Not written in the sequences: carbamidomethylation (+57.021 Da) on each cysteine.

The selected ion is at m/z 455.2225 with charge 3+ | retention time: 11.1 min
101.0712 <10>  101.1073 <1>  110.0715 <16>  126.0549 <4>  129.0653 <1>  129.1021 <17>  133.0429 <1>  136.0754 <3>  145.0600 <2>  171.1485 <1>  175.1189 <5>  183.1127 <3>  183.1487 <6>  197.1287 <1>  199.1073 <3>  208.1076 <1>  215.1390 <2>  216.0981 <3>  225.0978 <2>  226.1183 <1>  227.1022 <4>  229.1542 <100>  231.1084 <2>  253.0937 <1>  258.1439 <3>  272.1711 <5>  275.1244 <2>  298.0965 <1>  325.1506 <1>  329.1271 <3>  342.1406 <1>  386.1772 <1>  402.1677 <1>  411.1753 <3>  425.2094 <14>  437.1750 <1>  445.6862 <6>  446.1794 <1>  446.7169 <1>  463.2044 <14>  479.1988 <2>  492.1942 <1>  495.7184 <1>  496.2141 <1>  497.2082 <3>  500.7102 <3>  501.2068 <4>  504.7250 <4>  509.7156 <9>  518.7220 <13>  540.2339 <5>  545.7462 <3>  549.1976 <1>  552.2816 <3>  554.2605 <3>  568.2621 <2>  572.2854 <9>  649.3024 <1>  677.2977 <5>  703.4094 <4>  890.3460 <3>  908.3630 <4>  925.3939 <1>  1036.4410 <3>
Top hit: KNCHHSGSQVPL
Match probability: 99%
Elemental formula: C56H90N20O18S | Calculated monoisotopic mass: 1362.6463 Da | Intensity explained: 57% | Bonds covered: 6 of 11 | Protein's organism: Homo sapiens | Observed mass: 1362.646 Da | Order not fixed by the main ion series: K1-H4, S6-G7, P11-L12
What each peak is:
Q immonium: 101.0712
a1+: 101.1073
H immonium: 110.0715
C(cam) immonium: 133.0429
int. SG: 145.0600
int. VP: 197.1287
int. SQ: 216.0981
int. HS: 225.0978
b2-NH3+: 226.1183
y2+: 229.1542
int. HH: 275.1244
int. CH: 298.0965
b7-H2O++: 402.1677
b7++: 411.1753
b8-H2O++: 445.6862
b8-NH3++: 446.1794
b9-H2O++: 509.7156
b9++: 518.7220
b4+: 540.2339
int. NCHH: 549.1976
b10++: 568.2621
a5+: 649.3024
b5+: 677.2977
b8+: 908.3630
b9+: 1036.4410

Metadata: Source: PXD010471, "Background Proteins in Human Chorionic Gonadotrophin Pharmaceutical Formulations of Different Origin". The sample material stems from Homo sapiens. Protease: trypsin. How were the spectra acquired? On Q Exactive, using HCD.